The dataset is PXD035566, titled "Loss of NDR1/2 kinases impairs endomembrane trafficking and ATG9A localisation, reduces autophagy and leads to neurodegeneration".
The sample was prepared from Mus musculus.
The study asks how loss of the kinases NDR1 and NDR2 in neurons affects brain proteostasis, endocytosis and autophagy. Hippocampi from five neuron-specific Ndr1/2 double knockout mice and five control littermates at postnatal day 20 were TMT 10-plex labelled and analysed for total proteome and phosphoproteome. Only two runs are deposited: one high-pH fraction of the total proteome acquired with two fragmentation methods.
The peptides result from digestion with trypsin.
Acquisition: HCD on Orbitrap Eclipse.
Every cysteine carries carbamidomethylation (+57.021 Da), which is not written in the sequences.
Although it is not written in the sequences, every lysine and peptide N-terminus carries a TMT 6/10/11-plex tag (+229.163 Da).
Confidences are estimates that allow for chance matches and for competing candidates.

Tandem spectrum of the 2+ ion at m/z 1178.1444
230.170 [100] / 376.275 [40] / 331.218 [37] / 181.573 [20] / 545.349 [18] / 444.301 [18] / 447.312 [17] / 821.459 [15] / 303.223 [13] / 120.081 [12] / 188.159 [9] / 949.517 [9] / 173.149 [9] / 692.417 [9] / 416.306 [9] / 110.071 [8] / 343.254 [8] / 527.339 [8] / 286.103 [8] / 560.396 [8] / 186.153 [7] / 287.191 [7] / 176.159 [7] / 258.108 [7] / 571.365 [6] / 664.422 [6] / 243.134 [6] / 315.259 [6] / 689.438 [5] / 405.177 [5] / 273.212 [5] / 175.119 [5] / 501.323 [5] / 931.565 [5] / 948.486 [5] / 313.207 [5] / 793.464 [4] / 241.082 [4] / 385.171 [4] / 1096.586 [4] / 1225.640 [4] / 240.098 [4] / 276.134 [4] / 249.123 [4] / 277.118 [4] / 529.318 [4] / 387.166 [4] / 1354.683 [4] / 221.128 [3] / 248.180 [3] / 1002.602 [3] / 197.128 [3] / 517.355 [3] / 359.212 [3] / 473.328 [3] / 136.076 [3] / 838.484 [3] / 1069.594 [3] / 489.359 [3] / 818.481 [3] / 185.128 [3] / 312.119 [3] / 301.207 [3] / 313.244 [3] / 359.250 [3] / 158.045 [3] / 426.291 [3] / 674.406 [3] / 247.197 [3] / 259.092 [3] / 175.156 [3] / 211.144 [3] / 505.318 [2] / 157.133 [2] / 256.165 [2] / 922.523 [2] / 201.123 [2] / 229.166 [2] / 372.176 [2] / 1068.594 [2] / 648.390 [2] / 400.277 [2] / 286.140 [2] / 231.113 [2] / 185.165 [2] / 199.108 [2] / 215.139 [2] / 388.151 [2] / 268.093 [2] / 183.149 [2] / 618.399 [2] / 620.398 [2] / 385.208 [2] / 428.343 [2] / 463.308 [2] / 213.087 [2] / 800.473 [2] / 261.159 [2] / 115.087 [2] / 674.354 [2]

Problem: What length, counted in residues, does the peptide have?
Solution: 16 residues long.

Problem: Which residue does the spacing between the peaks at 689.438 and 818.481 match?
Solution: Measured gap 129.043 versus residue mass 129.043: a match to glutamate (E).

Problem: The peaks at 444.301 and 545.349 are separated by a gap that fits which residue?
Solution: The observed gap, 101.048, agrees with the residue mass of threonine (T), 101.048.

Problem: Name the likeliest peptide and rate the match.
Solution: TITFEQFQEALEELAK
Est. probability: 99%

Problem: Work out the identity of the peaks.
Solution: 376.275 y1 | 447.312 y2 | 560.396 y3 | 689.438 y4 | 818.481 y5 | 931.565 y6 | 1002.602 y7 | 331.218 b1 | 444.301 b2 | 545.349 b3 | 692.417 b4 | 821.459 b5 | 949.517 b6 | 1096.586 b7 | 359.250 y1-NH3 | 800.473 y5-H2O | 426.291 b2-H2O | 527.339 b3-H2O | 674.406 b4-H2O | 303.223 a1 | 416.306 a2 | 517.355 a3 | 664.422 a4 | 793.464 a5 | 1068.594 a7 | 372.176 LEE internal | 387.166 FEQ-H2O internal | 405.177 FEQ internal | 120.081 imm. F | 230.170 whole tag

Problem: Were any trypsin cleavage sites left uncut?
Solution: None were missed.

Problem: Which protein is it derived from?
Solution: Tubulin polymerization-promoting protein (Tppp, Q7TQD2), residues 109 to 124.